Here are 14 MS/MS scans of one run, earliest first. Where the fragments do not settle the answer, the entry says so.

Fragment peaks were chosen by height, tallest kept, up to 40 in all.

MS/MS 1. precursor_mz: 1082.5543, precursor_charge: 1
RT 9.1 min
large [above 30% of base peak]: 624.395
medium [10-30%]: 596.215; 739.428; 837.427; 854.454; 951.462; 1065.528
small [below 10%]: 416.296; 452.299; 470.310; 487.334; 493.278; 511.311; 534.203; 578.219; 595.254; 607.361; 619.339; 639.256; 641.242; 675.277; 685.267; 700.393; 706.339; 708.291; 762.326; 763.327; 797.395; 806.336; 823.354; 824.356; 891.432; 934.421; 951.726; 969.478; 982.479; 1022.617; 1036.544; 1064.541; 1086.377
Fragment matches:
416.30: y_3 +RKI
487.33: y_4 +A
624.40: y_5 +H
739.43: y_6 +D
854.45: y_7 +D
596.22: b_5
823.35: b_7 +AR
951.46: b_8 +K
470.31: y_4-NH3
607.36: y_5-NH3
837.43: y_7-NH3
578.22: b_5-H2O
806.34: b_7-NH3
934.42: b_8-NH3
1064.54: parent-H2O
1065.53: parent-NH3
Plausible peptides:
  MPDDHARKI	very high
PTMs: none; Precursor mass error: +12.2 ppm; Bonds covered: 7 of 8; Source protein: Tetratricopeptide repeat protein 17 (TTC17, Q96AE7); Precursor neutral mass: 1081.547 Da

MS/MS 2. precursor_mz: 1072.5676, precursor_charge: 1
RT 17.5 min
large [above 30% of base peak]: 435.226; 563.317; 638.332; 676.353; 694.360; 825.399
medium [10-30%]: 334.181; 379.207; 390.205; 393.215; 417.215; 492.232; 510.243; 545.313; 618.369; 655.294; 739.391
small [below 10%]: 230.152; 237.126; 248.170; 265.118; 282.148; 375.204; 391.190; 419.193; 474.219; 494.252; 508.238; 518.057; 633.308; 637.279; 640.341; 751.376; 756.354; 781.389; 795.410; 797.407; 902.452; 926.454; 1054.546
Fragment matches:
248.17: y_2 +TK
379.21: y_3 +M
510.24: y_4 +M
638.33: y_5 +K
739.39: y_6 +T
902.45: y_7 +Y
334.18: b_3 +AVY
435.23: b_4 +T
563.32: b_5 +K
694.36: b_6 +M
825.40: b_7 +M
926.45: b_8 +T
230.15: y_2-H2O
492.23: y_4-H2O
417.22: b_4-H2O
545.31: b_5-H2O
676.35: b_6-H2O
797.41: a_7
1054.55: parent-H2O
237.13: int. YT-CO
265.12: int. YT
375.20: int. YTK-H2O
391.19: int. KMM
393.22: int. YTK
Plausible peptides:
  AVYTKMMTK	very high
PTMs: none; Precursor mass error: +13.7 ppm; Bonds covered: 7 of 8; Source protein: Glucose-6-phosphate 1-dehydrogenase (G6PD, P11413); Precursor neutral mass: 1071.560 Da

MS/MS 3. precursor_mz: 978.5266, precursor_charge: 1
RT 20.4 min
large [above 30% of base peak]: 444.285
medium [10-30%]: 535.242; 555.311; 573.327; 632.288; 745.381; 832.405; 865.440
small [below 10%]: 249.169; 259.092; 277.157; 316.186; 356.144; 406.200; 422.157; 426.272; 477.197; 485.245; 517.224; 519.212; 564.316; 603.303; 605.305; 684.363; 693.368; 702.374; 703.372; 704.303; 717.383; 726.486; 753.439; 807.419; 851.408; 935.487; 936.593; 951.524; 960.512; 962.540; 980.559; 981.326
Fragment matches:
444.29: y_4
573.33: y_5 +E
702.37: y_6 +E
865.44: y_7 +Y
277.16: b_2 +LY
406.20: b_3 +E
535.24: b_4 +E
632.29: b_5 +P
745.38: b_6 +L
832.41: b_7 +S
426.27: y_4-H2O
555.31: y_5-H2O
684.36: y_6-H2O
717.38: a_6
960.51: parent-H2O
259.09: int. EE
356.14: int. EEP
422.16: int. YEE
519.21: int. YEEP
Plausible peptides:
  LYEEPLSK	very high
PTMs: none; Precursor mass error: +12.6 ppm; Bonds covered: 7 of 7; Source protein: Serine/threonine-protein kinase ATR (ATR, Q13535); Precursor neutral mass: 977.519 Da

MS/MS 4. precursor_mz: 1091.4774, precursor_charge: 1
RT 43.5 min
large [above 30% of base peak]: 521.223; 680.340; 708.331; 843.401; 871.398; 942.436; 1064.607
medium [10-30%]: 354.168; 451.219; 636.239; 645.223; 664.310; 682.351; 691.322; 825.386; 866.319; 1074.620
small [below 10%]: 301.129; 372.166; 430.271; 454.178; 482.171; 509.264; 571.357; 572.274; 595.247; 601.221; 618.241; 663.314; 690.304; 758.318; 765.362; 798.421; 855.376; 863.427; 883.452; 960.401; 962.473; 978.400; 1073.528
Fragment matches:
521.22: y_4
636.24: y_5 +D
978.40: y_8 +LDN
708.33: b_6
871.40: b_7 +Y
942.44: b_8 +A
618.24: y_5-H2O
960.40: y_8-H2O
680.34: a_6
843.40: a_7
301.13: int. HY
372.17: int. HYA
482.17: int. DNDH
Plausible peptides:
  LLDNDHYAM	very high
PTMs: none; Precursor mass error: -4.8 ppm; Bonds covered: 6 of 8; Source protein: Lon protease homolog 2, peroxisomal (LONP2, Q86WA8); Precursor neutral mass: 1090.470 Da

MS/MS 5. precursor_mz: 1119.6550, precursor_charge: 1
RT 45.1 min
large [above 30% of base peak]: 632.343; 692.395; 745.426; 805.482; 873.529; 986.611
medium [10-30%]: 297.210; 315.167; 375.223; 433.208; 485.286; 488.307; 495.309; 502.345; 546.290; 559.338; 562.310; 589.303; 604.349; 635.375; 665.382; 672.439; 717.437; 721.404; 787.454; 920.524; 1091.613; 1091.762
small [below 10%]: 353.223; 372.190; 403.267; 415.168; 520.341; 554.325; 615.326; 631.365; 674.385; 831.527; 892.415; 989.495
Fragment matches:
375.22: y_3 +KLD
488.31: y_4 +I
635.38: y_5 +F
692.40: y_6 +G
805.48: y_7 +I
920.52: y_8 +D
315.17: b_3 +AKD
485.29: b_5 +IG
632.34: b_6 +F
745.43: b_7 +I
873.53: b_8 +K
986.61: b_9 +L
674.39: y_6-H2O
787.45: y_7-H2O
615.33: b_6-NH3
604.35: a_6
717.44: a_7
433.21: int. DIGF
502.35: int. FIKL
Plausible peptides:
  AKDIGFIKLD	very high
PTMs: none; Precursor mass error: +12.6 ppm; Bonds covered: 8 of 9; Source protein: Small ribosomal subunit protein uS14 (RPS29, P62273); Precursor neutral mass: 1118.648 Da

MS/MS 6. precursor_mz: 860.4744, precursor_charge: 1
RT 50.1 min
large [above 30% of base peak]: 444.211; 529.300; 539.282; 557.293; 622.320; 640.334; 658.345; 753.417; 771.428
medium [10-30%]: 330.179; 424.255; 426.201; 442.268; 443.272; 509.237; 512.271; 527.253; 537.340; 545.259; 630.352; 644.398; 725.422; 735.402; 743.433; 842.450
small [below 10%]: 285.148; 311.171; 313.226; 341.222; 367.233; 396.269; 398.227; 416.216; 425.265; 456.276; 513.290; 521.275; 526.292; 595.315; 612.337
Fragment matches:
644.40: y_7
444.21: b_5
557.29: b_6 +I
658.35: b_7 +T
771.43: b_8 +I
456.28: y_5-H2O
426.20: b_5-H2O
539.28: b_6-H2O
640.33: b_7-H2O
753.42: b_8-H2O
416.22: a_5
529.30: a_6
630.35: a_7
743.43: a_8
842.45: parent-H2O
341.22: int. IGGI
Plausible peptides:
  SEIGGITIA	very high
PTMs: none; Precursor mass error: +2.4 ppm; Bonds covered: 5 of 8; Precursor neutral mass: 859.467 Da

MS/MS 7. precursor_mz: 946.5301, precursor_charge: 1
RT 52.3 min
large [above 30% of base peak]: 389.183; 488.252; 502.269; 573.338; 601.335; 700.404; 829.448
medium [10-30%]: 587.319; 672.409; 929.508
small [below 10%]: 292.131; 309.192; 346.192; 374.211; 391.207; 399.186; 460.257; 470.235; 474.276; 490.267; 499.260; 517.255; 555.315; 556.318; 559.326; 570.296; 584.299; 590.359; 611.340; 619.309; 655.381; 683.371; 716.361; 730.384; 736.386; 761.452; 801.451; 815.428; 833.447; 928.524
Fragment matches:
346.19: y_3 +VEV
573.34: y_5 +QV
736.39: y_6 +Y
833.45: y_7 +P
374.21: b_3 +LPY
502.27: b_4 +Q
601.34: b_5 +V
700.40: b_6 +V
829.45: b_7 +E
555.32: y_5-H2O
815.43: y_7-H2O
584.30: b_5-NH3
683.37: b_6-NH3
474.28: a_4
672.41: a_6
801.45: a_7
928.52: parent-H2O
929.51: parent-NH3
292.13: int. YQ
389.18: int. PYQ
488.25: int. PYQV
490.27: int. YQVV
587.32: int. PYQVV
716.36: int. PYQVVE
Plausible peptides:
  LPYQVVEV	very high
PTMs: none; Precursor mass error: +6.0 ppm; Bonds covered: 7 of 7; Source protein: Prostaglandin E synthase 2 (PTGES2, Q9H7Z7); Precursor neutral mass: 945.523 Da

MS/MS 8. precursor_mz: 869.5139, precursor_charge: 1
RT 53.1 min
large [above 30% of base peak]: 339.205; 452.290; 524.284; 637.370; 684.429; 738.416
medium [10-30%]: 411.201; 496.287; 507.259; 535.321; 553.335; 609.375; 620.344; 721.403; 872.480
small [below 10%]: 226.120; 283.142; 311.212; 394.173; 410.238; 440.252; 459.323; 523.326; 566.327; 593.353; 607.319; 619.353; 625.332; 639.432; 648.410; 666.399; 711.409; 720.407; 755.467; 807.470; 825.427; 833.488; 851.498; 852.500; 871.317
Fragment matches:
459.32: y_4
684.43: y_6 +PQ
755.47: y_7 +A
283.14: b_3 +NAP
411.20: b_4 +Q
524.28: b_5 +I
637.37: b_6 +I
738.42: b_7 +T
394.17: b_4-NH3
507.26: b_5-NH3
619.35: b_6-H2O
620.34: b_6-NH3
720.41: b_7-H2O
496.29: a_5
609.38: a_6
851.50: parent-H2O
226.12: int. PQ
339.21: int. PQI
410.24: int. APQI
452.29: int. PQII
553.34: int. PQIIT
Plausible peptides:
  NAPQIITI	moderate
  PQGQLLTL	very low
Another sequence also explains some of the peaks.
Precursor neutral mass: 868.507 Da

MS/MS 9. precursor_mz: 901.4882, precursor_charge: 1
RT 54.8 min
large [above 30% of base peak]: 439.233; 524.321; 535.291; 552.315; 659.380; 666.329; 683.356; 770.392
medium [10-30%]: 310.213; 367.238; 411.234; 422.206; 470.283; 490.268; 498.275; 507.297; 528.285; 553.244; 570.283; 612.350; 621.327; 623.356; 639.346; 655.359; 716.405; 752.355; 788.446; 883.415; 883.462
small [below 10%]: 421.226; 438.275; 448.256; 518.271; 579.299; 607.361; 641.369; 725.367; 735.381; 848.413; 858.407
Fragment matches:
659.38: y_6
716.41: y_7 +G
439.23: b_5
552.32: b_6 +I
683.36: b_7 +M
770.39: b_8 +S
641.37: y_6-H2O
421.23: b_5-H2O
422.21: b_5-NH3
535.29: b_6-NH3
666.33: b_7-NH3
411.23: a_5
524.32: a_6
655.36: a_7
883.46: parent-H2O
310.21: int. PVI
367.24: int. GPVI
528.29: int. PVIMS
Plausible peptides:
  NAGPVIMSI	very high
PTMs: none; Precursor mass error: +7.8 ppm; Bonds covered: 6 of 8; Source protein: Polyadenylate-binding protein 2 (PABPN1, Q86U42); Precursor neutral mass: 900.481 Da

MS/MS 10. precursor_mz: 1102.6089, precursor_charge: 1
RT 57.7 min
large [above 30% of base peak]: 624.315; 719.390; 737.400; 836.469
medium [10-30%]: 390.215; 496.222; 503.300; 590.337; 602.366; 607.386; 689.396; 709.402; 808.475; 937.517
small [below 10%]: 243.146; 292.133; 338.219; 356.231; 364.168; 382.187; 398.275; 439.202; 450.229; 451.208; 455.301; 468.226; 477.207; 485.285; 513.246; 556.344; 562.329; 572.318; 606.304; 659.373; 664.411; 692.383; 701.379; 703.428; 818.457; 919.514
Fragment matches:
607.39: y_5
664.41: y_6 +G
382.19: b_3 +FSF
439.20: b_4 +G
496.22: b_5 +G
624.32: b_6 +K
737.40: b_7 +L
836.47: b_8 +V
937.52: b_9 +T
703.43: y_7-H2O
606.30: b_6-H2O
719.39: b_7-H2O
818.46: b_8-H2O
919.51: b_9-H2O
468.23: a_5
709.40: a_7
808.48: a_8
243.15: int. GGK
292.13: int. SFG
356.23: int. GGKL
390.22: int. FGGK
398.28: int. GKLV
Plausible peptides:
  FSFGGKLVTF	very high
PTMs: none; Precursor mass error: +14.3 ppm; Bonds covered: 7 of 9; Source protein: Protein transport protein Sec31A (SEC31A, O94979); Precursor neutral mass: 1101.602 Da

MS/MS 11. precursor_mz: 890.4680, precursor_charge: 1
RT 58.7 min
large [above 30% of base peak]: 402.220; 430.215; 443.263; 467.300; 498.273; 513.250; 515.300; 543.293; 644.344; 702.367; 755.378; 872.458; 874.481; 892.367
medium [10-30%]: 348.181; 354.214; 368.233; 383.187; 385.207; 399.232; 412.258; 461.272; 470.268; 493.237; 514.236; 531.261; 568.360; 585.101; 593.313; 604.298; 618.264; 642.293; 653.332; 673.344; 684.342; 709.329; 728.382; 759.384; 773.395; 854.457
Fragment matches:
348.18: y_3 +TEV
461.27: y_4 +L
430.22: b_5
543.29: b_6 +L
644.34: b_7 +T
773.40: b_8 +E
443.26: y_4-H2O
702.37: y_7-H2O
755.38: b_8-H2O
402.22: a_5
515.30: a_6
872.46: parent-H2O
Plausible peptides:
  GLAGMLTEV	very high
PTMs: none; Precursor mass error: +3.2 ppm; Bonds covered: 4 of 8; Source protein: Intraflagellar transport protein 70B (IFT70B, Q8N4P2); Precursor neutral mass: 889.461 Da

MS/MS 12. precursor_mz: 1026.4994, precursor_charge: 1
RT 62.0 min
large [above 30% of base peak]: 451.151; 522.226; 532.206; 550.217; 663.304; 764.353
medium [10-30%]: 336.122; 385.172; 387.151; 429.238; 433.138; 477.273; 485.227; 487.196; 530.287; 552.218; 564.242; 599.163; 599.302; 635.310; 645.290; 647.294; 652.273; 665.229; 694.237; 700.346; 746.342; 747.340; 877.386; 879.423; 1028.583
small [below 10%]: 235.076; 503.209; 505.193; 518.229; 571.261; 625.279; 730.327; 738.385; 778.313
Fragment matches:
477.27: y_4
235.08: b_2 +SM[Oxidation]
336.12: b_3 +T
451.15: b_4 +D
550.22: b_5 +V
663.30: b_6 +L
764.35: b_7 +T
387.15: b_4-CH4SO
433.14: b_4-H2O
532.21: b_5-H2O
599.30: b_6-CH4SO
645.29: b_6-H2O
700.35: b_7-CH4SO
746.34: b_7-H2O
877.39: b_8-H2O
522.23: a_5
635.31: a_6
429.24: int. TDVL
Plausible peptides:
  SM[Oxidation]TDVLTML	very high
PTMs: oxidation on M2; Precursor mass error: +14.4 ppm; Bonds covered: 6 of 8; Source protein: Sickle tail protein homolog (KIAA1217, Q5T5P2); Precursor neutral mass: 1025.492 Da

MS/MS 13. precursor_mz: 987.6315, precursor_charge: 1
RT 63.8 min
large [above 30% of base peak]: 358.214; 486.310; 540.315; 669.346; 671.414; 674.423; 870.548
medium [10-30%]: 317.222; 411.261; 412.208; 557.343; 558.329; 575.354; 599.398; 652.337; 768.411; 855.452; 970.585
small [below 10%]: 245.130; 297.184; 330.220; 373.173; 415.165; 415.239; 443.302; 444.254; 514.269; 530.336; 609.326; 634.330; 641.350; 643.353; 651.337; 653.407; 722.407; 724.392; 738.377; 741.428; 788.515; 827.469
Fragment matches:
317.22: y_3 +KAV
674.42: y_6 +PFL
411.26: b_4
558.33: b_5 +F
671.41: b_6 +L
870.55: b_8 +KA
540.32: b_5-H2O
653.41: b_6-H2O
530.34: a_5
358.21: int. LPF
486.31: int. PFLK
557.34: int. PFLKA
Plausible peptides:
  SLLPFLKAV	very high
PTMs: none; Precursor mass error: +7.9 ppm; Bonds covered: 5 of 8; Source protein: Splicing factor 3B subunit 1 (SF3B1, O75533); Precursor neutral mass: 986.624 Da

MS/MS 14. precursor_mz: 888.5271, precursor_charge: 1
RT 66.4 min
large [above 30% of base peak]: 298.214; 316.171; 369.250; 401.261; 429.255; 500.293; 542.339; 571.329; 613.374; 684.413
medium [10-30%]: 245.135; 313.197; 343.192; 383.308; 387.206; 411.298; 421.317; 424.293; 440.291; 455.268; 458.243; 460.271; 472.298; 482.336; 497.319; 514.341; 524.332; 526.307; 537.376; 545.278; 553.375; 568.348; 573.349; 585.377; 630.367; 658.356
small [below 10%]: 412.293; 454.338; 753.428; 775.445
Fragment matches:
460.27: y_5
245.14: b_2 +ML
316.17: b_3 +A
429.26: b_4 +L
542.34: b_5 +L
613.37: b_6 +A
684.41: b_7 +A
524.33: b_5-H2O
753.43: b_8-H2O
401.26: a_4
514.34: a_5
585.38: a_6
298.21: int. LAL
369.25: int. ALLA
411.30: int. LALL
Plausible peptides:
  MLALLAASV	very high
PTMs: none; Precursor mass error: +5.4 ppm; Bonds covered: 6 of 8; Source protein: Neuronal pentraxin-2 (NPTX2, P47972); Precursor neutral mass: 887.520 Da

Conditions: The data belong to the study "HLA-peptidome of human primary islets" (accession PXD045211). The sample was taken from Homo sapiens. The study asks how interferon-alpha changes the HLA class I peptide repertoire presented by pancreatic beta cells, relevant to type 1 diabetes. This dataset holds the validation arm: HLA-I-bound peptides eluted from untreated primary human islet preparations from two non-diabetic donors, each injected twice. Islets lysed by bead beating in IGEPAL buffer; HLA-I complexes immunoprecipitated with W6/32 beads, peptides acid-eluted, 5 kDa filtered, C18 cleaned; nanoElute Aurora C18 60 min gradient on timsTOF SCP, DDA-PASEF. Take into account that no protease digestion was applied to these peptides. Instrument | timsTOF SCP.